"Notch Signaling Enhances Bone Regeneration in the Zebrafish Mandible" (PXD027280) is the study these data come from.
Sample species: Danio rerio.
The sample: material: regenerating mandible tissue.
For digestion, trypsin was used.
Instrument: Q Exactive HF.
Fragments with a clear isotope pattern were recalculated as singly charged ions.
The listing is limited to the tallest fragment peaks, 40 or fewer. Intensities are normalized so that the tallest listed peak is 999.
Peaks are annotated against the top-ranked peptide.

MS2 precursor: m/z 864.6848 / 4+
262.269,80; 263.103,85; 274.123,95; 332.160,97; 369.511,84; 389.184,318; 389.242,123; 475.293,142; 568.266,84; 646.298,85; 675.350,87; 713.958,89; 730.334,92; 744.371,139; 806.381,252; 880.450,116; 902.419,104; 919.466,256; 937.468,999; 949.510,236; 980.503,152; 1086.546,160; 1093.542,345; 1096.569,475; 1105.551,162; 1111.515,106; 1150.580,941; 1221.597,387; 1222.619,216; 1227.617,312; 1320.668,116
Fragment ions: 475.29 (y(5)), 880.45 (y(8) +EFE), 937.47 (y(9) +G), 1093.54 (y(11) +GV), 1150.58 (y(12) +G), 1221.60 (y(13) +A), 1320.67 (y(14) +V), 263.10 (b(2) +DF), 675.35 (b(5) +IK(cam)N), 806.38 (b(6) +M), 919.47 (b(7) +I)
Best hit: DFIK(cam)NMITGTSQADC(cam)AVLIVAGGVGEFEAGISK (prob. 30%)